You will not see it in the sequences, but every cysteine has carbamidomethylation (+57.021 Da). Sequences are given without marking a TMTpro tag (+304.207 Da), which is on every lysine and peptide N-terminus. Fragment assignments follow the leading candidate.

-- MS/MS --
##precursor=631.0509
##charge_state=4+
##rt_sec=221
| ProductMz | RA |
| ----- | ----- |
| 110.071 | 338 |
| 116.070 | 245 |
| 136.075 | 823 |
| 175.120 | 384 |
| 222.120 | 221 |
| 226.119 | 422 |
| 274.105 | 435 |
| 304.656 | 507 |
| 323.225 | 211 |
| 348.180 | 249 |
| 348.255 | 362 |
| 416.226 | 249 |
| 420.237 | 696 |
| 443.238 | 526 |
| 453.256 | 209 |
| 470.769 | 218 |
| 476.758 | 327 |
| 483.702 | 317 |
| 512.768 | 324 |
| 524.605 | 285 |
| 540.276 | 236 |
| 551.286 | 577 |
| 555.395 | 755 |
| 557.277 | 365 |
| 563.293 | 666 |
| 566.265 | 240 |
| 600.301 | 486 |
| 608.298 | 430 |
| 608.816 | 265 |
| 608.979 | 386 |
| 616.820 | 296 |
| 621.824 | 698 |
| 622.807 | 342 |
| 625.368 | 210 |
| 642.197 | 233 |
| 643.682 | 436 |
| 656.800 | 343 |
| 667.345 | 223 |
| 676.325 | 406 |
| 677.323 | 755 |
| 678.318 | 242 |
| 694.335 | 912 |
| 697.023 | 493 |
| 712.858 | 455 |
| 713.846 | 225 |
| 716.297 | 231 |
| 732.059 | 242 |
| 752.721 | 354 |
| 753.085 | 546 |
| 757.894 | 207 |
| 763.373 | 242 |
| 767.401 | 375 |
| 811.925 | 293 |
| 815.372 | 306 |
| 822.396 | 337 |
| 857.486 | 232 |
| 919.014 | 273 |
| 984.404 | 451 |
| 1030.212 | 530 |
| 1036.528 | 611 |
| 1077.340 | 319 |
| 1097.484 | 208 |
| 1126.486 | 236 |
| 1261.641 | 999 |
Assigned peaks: immonium H (110.071) | immonium Y (136.075) | y1 (175.120) | y4++ (222.120) | b1 (420.237) | y4 (443.238) | b2 (551.286) | y5 (557.277) | b3 (608.298) | y11-NH3++ (622.807) | b4-H2O (677.323) | y6 (694.335) | y12++ (712.858) | y7 (822.396) | b6 (984.404) | y9 (1036.528) | b7 (1097.484) | y11 (1261.641)
Hits:
1. DMGSCEIYPQTIQHNPNGR (prob. 0.99)
Modifications: only the fixed ones; Error: -2.6 ppm; Backbone bonds with an ion: 12 of 18; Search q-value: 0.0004; Source protein: Coatomer subunit beta' (COPB2, P35606); Position in protein: 347-365; Observed mass: 2520.174 Da

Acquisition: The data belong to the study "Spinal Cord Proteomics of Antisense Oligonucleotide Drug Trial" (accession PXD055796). The sample is from Homo sapiens. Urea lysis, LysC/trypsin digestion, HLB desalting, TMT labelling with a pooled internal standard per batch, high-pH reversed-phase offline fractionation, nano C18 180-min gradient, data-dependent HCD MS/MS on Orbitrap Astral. Recorded for this sample: run type: fraction series; material: spinal cord tissue; extract: high-pH reversed-phase peptide fraction; fraction: 58. Proteins were digested with trypsin. The measurements used Orbitrap Astral as the mass spectrometer and HCD for fragmentation.